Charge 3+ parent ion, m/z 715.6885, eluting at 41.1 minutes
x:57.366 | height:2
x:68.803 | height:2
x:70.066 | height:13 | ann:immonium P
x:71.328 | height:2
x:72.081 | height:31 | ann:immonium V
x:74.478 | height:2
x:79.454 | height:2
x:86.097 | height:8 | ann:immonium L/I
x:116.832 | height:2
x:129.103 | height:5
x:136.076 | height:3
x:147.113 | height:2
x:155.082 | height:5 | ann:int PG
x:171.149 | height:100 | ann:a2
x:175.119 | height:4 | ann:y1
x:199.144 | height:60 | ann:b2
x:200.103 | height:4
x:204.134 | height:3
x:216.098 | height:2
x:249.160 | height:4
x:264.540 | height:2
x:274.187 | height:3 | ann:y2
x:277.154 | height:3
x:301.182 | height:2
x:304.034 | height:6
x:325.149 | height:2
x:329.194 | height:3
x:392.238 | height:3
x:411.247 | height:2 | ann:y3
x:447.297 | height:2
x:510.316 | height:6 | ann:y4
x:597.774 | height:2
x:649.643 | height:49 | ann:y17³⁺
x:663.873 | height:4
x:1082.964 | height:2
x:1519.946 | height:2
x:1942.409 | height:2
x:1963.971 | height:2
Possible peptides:
1. VVPGMGNDHLKENEDVHVR (probable)
PTMs: none
Elemental formula: C90H145N29O30S
Precursor mass error: +0.2 ppm
Observed mass: 2144.044 Da

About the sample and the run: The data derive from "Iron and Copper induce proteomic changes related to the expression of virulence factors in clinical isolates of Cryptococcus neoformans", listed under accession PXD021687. This sample is of Cryptococcus neoformans VNI origin. Sample conditions: strain: clinical isolate 2807 (VNI); material: cytoplasmic protein extract of yeast cells; medium: minimal medium. Protease: trypsin. Measured on Q Exactive HF.